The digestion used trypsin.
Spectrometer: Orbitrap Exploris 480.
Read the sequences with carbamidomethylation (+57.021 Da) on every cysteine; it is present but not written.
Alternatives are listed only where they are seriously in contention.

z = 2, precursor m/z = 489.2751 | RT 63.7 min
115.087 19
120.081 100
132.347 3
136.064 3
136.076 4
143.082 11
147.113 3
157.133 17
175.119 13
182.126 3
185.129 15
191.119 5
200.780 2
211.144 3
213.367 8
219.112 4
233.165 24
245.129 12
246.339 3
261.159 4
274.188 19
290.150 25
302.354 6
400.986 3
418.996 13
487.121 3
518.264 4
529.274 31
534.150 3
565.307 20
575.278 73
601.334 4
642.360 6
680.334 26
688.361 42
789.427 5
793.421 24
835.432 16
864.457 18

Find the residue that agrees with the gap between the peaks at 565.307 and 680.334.
For a gap of 115.027, the match is aspartate (D), with residue mass 115.027.

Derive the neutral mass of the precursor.
The neutral mass is 976.536 Da, from (m/z − 1.00728) × 2.

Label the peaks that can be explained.
175.119 y1; 565.307 y4; 680.334 y5; 793.421 y6; 864.457 y7; 185.129 b2; 157.133 a2; 136.076 imm. Y

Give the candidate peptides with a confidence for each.
IAIDVQYR - 0.99